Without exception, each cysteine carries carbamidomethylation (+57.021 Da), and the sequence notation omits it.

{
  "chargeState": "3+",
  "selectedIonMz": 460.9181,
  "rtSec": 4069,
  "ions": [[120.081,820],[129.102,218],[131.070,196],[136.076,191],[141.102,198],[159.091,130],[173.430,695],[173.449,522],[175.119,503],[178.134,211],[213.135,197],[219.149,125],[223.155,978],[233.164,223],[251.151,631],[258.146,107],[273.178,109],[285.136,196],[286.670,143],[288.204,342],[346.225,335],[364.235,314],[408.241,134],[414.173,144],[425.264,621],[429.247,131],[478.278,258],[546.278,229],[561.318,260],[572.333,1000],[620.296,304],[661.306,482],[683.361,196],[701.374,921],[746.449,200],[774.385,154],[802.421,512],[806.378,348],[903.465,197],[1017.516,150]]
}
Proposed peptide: HILNTTEFHLR [99%]
Formula: C62H97N19O17
Theoretical neutral mass: 1379.7310 Da
Bond coverage: 9 of 10
Protein: WD repeat-containing protein WRAP73 (Wrap73, Q9JM98)
Protein's organism: Mus musculus
Observed mass: 1379.732 Da
Order not shown by the fragments: H1-I2
Fragment annotation:
ion	m/z
y1	175.119
y2	288.204
y3	425.264
y3++	213.135
y4	572.333
y4++	286.670
y5	701.374
y6	802.421
y7	903.465
y8	1017.516
b2	251.151
b3	364.235
b4	478.278
y5-H2O	683.361
b3-H2O	346.225
b5-H2O	561.318
a2	223.155
internal FH	285.136
immonium F	120.081

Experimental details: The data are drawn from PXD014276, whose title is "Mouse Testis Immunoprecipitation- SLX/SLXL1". Organism(s): Mus musculus. Immunoprecipitation of SLX/SLXL1 from mouse testis lysate followed by mass spectrometry. Testes from wild type, Slx knockout, Slxl1 knockout and double knockout males were compared to identify interacting proteins. Sample details: material: testis lysate; treatment: SLX/SLXL1 antibody immunoprecipitation. Enzyme used for proteolysis: trypsin. The spectra were recorded with HCD fragmentation.